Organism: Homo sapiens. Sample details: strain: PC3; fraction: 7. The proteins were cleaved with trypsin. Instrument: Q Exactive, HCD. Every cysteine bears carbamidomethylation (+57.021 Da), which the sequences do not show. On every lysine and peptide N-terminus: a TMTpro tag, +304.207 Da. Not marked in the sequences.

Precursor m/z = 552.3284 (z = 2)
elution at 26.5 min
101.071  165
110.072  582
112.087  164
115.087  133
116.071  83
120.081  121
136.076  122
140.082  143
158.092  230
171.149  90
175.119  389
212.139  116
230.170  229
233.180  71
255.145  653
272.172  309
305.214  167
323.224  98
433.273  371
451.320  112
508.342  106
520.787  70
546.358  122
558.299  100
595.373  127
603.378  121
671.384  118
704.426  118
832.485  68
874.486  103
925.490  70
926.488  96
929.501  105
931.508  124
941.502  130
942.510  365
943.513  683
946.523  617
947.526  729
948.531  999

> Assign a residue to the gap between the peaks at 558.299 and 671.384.
Measured gap 113.085 versus residue mass 113.084: a match to leucine or isoleucine (L/I).

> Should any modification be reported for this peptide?
None to report.

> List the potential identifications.
QIGTQPR
How sure: high, 99%
Alternative assignments: none in contention

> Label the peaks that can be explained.
| m/z | ion |
|---|---|
| 101.071 | immonium Q |
| 112.087 | immonium R-NH3 |
| 158.092 | y1-NH3 |
| 175.119 | y1 |
| 255.145 | y2-NH3 |
| 272.172 | y2 |
| 305.214 | whole tag |
| 433.273 | b1 |
| 546.358 | b2 |
| 558.299 | y5 |
| 603.378 | b3 |
| 671.384 | y6 |
| 704.426 | b4 |
| 832.485 | b5 |